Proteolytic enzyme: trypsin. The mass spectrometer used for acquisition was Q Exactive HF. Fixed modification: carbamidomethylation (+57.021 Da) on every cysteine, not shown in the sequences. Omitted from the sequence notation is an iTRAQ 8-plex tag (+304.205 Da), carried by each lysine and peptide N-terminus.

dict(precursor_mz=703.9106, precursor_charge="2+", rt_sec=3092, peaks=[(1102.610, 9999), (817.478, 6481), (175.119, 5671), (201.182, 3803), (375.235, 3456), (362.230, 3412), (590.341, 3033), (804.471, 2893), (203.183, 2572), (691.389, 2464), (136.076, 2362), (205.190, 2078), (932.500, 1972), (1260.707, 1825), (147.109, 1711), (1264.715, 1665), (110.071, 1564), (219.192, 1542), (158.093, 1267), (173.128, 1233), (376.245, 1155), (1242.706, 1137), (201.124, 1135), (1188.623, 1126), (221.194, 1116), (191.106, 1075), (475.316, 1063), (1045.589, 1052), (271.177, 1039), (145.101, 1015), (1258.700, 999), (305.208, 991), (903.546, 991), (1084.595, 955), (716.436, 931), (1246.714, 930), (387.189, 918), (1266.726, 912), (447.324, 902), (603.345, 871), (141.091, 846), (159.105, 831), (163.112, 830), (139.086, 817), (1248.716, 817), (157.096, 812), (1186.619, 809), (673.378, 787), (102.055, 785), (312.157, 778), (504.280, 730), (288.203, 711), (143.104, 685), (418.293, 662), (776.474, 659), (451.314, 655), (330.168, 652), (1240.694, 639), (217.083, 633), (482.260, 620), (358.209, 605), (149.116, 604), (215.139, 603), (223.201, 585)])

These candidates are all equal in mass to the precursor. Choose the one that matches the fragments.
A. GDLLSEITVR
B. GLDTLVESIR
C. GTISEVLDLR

The answer is B. Number of matched b and y ions: 6 for A, 15 for B and 4 for C.

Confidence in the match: 0.99
Annotation:
817.478: y7
175.119: y1
375.235: y3
362.230: b1
590.341: b3
804.471: b5
691.389: b4
932.500: y8
158.093: y1-17
173.128: int SI-28
201.124: int SI
475.316: b2
1045.589: y9
271.177: y2-17
903.546: b6
716.436: y6
447.324: a2
603.345: y5
673.378: b4-18
102.055: immonium E
312.157: int LDT-18
504.280: y4
288.203: y2
330.168: int LDT
217.083: int DT
358.209: y3-17
215.139: int TL